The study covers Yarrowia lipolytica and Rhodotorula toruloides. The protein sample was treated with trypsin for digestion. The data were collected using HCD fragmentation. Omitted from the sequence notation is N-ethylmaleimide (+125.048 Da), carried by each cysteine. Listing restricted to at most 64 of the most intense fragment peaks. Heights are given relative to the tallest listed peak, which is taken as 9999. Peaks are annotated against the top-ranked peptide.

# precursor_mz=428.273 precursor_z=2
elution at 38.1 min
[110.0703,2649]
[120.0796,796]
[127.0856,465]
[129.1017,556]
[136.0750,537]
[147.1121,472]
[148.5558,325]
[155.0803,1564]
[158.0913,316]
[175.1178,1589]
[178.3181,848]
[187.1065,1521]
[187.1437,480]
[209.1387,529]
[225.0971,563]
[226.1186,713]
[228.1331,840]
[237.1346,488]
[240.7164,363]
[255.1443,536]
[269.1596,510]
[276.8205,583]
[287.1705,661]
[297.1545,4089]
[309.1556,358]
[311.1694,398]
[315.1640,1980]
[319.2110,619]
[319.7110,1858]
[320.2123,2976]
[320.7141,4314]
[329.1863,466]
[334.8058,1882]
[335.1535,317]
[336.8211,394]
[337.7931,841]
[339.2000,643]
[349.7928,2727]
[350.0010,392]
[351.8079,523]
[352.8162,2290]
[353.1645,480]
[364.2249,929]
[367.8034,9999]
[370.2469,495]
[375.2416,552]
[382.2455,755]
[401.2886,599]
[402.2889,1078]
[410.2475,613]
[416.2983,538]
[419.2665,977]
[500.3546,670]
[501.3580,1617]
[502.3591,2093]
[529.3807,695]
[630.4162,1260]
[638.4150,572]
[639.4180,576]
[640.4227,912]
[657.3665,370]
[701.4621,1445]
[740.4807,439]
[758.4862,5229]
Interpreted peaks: 127.0856: a2, 129.1017: y1-H2O, 147.1121: y1, 155.0803: b2, 226.1186: b3, 309.1556: b4-H2O, 416.2983: y3, 419.2665: precursor-H2O²⁺, 529.3807: y4, 701.4621: y6, 740.4807: y7-H2O, 758.4862: y7
Interpretation: PGATILRK
Assignment confidence: 99%
Lower-ranked matches: none
Chemical formula: C38H70N12O10 | Order taken from the database: L6-R7